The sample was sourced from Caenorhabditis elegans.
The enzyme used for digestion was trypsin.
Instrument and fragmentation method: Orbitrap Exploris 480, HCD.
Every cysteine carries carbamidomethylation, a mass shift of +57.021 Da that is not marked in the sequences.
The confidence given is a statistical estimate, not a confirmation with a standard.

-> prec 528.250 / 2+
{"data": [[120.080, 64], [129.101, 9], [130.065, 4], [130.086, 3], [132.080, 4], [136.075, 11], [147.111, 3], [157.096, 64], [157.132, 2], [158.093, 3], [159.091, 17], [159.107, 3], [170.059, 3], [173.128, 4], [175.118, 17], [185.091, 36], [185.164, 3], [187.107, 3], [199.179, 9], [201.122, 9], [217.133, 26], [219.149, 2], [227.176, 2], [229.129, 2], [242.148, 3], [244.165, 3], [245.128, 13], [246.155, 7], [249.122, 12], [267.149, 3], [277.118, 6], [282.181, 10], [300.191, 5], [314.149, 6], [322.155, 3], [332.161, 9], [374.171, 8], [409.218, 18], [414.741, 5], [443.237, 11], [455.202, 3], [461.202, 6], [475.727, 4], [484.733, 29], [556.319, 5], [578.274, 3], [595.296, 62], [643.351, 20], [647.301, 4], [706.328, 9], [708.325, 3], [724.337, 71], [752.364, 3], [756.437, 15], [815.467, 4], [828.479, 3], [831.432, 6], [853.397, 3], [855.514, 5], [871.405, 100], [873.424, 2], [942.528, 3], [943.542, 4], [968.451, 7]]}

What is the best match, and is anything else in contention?
SPFEWYAR [0.99]

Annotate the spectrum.
120.080: imm(F), 136.075: imm(Y), 157.096: a2, 158.093: y1-NH3, 159.091: imm(W), 175.118: y1, 185.091: b2, 217.133: int(PF-CO), 229.129: y2-NH3, 245.128: int(PF), 246.155: y2, 249.122: int(FE-CO), 277.118: int(FE), 314.149: b3-H2O, 332.161: b3, 374.171: int(PFE), 409.218: y3, 461.202: b4, 475.727: y7-H2O++, 484.733: y7++, 578.274: y4-NH3, 595.296: y4, 706.328: y5-H2O, 724.337: y5, 853.397: y6-H2O, 871.405: y6, 968.451: y7

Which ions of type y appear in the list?
y1, y2, y3, y4, y5, y6 and y7.

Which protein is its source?
Tudor domain-containing protein (ekl-1, Q19731), residues 361 to 368.